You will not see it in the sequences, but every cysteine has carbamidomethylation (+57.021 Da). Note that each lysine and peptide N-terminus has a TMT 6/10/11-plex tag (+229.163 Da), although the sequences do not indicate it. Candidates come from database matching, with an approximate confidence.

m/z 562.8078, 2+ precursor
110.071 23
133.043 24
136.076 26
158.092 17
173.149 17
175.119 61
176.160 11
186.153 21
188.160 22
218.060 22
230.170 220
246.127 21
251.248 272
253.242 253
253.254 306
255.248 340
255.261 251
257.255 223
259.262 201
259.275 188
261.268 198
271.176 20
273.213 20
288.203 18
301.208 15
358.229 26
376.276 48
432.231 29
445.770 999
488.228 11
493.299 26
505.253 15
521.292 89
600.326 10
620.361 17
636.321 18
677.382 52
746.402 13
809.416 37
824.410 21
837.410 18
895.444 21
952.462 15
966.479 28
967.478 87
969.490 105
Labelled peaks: 175.119: y1 +R; 288.203: y2 +L; 505.253: y4 +GC; 824.410: y7 +GYV; 301.208: b1 +A; 358.229: b2 +G; 521.292: b3 +Y; 620.361: b4 +V; 677.382: b5 +G; 837.410: b6 +C; 158.092: y1-NH3; 271.176: y2-NH3; 488.228: y4-NH3; 273.213: a1; 493.299: a3; 809.416: a6; 133.043: immonium C(cam); 136.076: immonium Y; 230.170: cleaved tag
Leading candidate: AGYVGCLR
Confidence: 90%
Close rivals: none found
Chemical formula: C46[13C]4H82N13[15N]O13S
Theoretical neutral mass: 1123.6011 Da
Backbone bonds with an ion: 7 of 7
Protein: Contactin associated protein-like 2 (MGAL_10B056265, A0A8B6CA87)
Residues: 19-26
Taxon: Mytilus galloprovincialis
Neutral mass: 1123.601 Da

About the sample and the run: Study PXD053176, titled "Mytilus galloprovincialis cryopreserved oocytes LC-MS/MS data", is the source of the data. Sample from Mytilus galloprovincialis. The sample: material: oocytes; multiplexed conditions: seawater control, DMSO 1.5 M, ethylene glycol 1.5 M, each cryoprotectant with flash freezing or monitored slow freezing; fraction: 4. Digestion protease: trypsin. Measured on LTQ Orbitrap Elite.